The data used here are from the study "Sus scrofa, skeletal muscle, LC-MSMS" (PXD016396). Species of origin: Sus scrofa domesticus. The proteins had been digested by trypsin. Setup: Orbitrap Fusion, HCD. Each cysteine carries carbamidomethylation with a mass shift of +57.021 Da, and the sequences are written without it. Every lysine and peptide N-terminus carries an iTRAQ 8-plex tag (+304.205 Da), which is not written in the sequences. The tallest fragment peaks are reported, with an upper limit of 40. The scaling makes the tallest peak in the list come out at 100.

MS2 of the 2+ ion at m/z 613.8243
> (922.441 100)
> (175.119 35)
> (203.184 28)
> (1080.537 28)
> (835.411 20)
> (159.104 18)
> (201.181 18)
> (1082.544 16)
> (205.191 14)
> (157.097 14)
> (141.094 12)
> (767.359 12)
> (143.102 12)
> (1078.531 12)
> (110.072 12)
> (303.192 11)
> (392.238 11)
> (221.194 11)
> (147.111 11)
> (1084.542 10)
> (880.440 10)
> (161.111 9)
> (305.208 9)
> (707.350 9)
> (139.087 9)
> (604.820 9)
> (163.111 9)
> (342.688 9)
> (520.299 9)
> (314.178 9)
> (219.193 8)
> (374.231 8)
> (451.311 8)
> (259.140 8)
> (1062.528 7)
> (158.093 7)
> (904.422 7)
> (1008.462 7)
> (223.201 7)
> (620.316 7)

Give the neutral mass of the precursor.
1225.634 Da, from (m/z − 1.00728) × 2.

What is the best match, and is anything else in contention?
#1 SGASCLATR	99%

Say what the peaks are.
158.093 y1-NH3
175.119 y1
259.140 y2-NH3
392.238 b1
520.299 b3
604.820 precursor-H2O++
620.316 y5
707.350 y6
767.359 b5
835.411 y8
880.440 b6

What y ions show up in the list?
y1, y5, y6 and y8.

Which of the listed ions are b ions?
b1, b3, b5 and b6.